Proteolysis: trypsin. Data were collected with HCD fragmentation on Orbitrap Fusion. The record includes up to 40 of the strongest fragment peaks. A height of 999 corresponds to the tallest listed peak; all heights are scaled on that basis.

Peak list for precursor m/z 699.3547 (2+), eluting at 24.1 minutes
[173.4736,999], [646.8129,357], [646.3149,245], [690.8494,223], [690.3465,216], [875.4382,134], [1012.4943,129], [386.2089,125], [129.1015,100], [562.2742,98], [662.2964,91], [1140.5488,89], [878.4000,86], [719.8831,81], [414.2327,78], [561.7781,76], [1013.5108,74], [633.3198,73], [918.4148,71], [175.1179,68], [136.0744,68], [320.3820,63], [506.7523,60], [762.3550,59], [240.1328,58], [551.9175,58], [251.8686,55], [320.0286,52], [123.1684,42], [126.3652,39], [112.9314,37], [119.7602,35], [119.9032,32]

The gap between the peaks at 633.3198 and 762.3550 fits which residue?
For a gap of 129.0352, the match is glutamate (E), with residue mass 129.0426.

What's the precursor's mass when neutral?
That works out to 1396.695 Da: (m/z − 1.00728) × 2.

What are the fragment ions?
175.1179  y1 +R
633.3198  y5
762.3550  y6 +E
875.4382  y7 +L
1012.4943  y8 +H
506.7523  y8^2+
1140.5488  y9 +Q
561.7781  y9-H2O^2+
562.2742  y9-NH3^2+
240.1328  b2-H2O
690.3465  precursor-H2O^2+
690.8494  precursor-H2O^2+ M+1

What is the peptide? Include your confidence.
#1 EKQHLESELER - 99%